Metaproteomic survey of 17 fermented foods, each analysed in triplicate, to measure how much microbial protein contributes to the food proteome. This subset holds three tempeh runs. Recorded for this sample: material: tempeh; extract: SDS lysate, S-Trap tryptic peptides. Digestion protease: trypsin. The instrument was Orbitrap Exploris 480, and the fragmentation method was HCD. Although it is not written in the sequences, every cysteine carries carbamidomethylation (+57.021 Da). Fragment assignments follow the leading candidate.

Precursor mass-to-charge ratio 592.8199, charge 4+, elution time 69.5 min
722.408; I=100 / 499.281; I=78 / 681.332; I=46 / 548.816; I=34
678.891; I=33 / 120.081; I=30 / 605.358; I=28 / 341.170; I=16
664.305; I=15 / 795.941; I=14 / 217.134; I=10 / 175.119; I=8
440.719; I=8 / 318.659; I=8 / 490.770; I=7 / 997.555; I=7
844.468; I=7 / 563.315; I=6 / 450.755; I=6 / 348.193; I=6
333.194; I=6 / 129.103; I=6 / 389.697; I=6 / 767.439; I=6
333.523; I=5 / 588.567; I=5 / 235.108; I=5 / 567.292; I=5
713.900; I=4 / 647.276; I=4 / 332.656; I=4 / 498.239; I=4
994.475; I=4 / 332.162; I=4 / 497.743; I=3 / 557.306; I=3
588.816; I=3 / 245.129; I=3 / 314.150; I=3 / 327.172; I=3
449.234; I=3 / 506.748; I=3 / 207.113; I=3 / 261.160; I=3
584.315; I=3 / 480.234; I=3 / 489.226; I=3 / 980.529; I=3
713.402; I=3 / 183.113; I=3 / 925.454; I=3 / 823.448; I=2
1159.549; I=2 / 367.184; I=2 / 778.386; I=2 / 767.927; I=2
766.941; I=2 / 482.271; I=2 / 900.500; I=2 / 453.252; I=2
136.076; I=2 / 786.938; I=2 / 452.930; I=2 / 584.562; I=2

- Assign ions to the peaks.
  m/z 175.12: y1 +R
m/z 900.50: y7
m/z 450.76: y7^2+
m/z 997.56: y8 +P
m/z 499.28: y8^2+
m/z 333.19: y8^3+
m/z 548.82: y9^2+ +V
m/z 605.36: y10^2+ +L
m/z 678.89: y11^2+ +F
m/z 452.93: y11^3+
m/z 722.41: y12^2+ +S
m/z 795.94: y13^2+ +F
m/z 844.47: y14^2+ +P
m/z 563.32: y14^3+
m/z 567.29: b5
m/z 681.33: b6 +N
m/z 341.17: b6^2+
m/z 778.39: b7 +P
m/z 389.70: b7^2+
m/z 925.45: b8 +F
m/z 506.75: b9^2+ +S
m/z 1159.55: b10 +F
m/z 980.53: y8-17
m/z 490.77: y8-17^2+
m/z 713.40: y12-18^2+
m/z 713.90: y12-17^2+
m/z 786.94: y13-18^2+
m/z 664.31: b6-17
m/z 332.16: b6-18^2+
m/z 332.66: b6-17^2+
m/z 994.48: b9-18
m/z 497.74: b9-18^2+
m/z 183.11: a2
m/z 588.57: parent-17^4+
m/z 207.11: int FS-28
m/z 217.13: int PF-28
m/z 235.11: int FS
m/z 245.13: int PF
m/z 261.16: int FL
m/z 348.19: int SFL
m/z 120.08: imm F
m/z 588.82: parent-17^4+ iso1

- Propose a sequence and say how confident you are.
  (pyro)-QVKNNNPFSFLVPPKESQRR
Probability: 99%

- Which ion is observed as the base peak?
  m/z 722.408 = y12^2+; the last 12 residues (SFLVPPKESQRR), charge 2+.